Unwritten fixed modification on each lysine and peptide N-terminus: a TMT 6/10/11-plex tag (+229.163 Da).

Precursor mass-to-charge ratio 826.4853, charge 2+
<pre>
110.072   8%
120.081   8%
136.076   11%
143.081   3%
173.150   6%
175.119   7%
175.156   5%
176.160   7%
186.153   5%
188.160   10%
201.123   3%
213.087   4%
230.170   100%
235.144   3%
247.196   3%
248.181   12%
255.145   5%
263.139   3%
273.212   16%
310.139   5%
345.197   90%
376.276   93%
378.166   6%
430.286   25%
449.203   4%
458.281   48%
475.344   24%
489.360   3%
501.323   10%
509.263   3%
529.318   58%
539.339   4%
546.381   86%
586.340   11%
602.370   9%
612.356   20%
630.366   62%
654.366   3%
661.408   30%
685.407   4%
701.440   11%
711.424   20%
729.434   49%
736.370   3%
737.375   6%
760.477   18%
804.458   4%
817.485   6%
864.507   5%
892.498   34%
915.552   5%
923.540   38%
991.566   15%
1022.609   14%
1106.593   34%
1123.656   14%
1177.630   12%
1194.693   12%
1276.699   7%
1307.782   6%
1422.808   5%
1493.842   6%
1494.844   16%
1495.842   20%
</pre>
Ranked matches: {"DLATVYVDAVK": "99%"}
Modifications: only the fixed ones | Theoretical neutral mass: 1650.9598 Da | Bond coverage: 10 of 10 | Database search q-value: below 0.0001 | Protein match: Apolipoprotein A-I (APOA1, A0A9L0RR06) | Location: 36-46 | Neutral mass: 1650.956 Da
Fragment assignments:
<pre>
110.072   8% <unknown>
120.081   8% <unknown>
136.076   11% <Y immonium>
143.081   3% <unknown>
173.150   6% <unknown>
175.119   7% <unknown>
175.156   5% <unknown>
176.160   7% <unknown>
186.153   5% <unknown>
188.160   10% <unknown>
201.123   3% <internal TV>
213.087   4% <unknown>
230.170   100% <whole tag>
235.144   3% <internal VY-CO>
247.196   3% <unknown>
248.181   12% <unknown>
255.145   5% <unknown>
263.139   3% <internal VY>
273.212   16% <unknown>
310.139   5% <unknown>
345.197   90% <b1+>
376.276   93% <y1+>
378.166   6% <internal YVD>
430.286   25% <a2+>
449.203   4% <internal YVDA>
458.281   48% <b2+>
475.344   24% <y2+>
489.360   3% <unknown>
501.323   10% <a3+>
509.263   3% <unknown>
529.318   58% <b3+>
539.339   4% <unknown>
546.381   86% <y3+>
586.340   11% <unknown>
602.370   9% <a4+>
612.356   20% <b4-H2O+>
630.366   62% <b4+>
654.366   3% <unknown>
661.408   30% <y4+>
685.407   4% <unknown>
701.440   11% <a5+>
711.424   20% <b5-H2O+>
729.434   49% <b5+>
736.370   3% <unknown>
737.375   6% <unknown>
760.477   18% <y5+>
804.458   4% <unknown>
817.485   6% <p-H2O++>
864.507   5% <a6+>
892.498   34% <b6+>
915.552   5% <unknown>
923.540   38% <y6+>
991.566   15% <b7+>
1022.609   14% <y7+>
1106.593   34% <b8+>
1123.656   14% <y8+>
1177.630   12% <b9+>
1194.693   12% <y9+>
1276.699   7% <b10+>
1307.782   6% <y10+>
1422.808   5% <unknown>
1493.842   6% <unknown>
1494.844   16% <unknown>
1495.842   20% <unknown>
</pre>

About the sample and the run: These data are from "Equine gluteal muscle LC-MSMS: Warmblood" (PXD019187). Taxon: Equus caballus. The sample: strain: Warmblood; material: gluteus medius muscle; mixed groups: myofibrillar myopathy and control horses in one TMT10 set; extract: RIPA buffer protein extract, tryptic peptides. Protein cleavage by trypsin. The mass spectrometer was Q Exactive HF.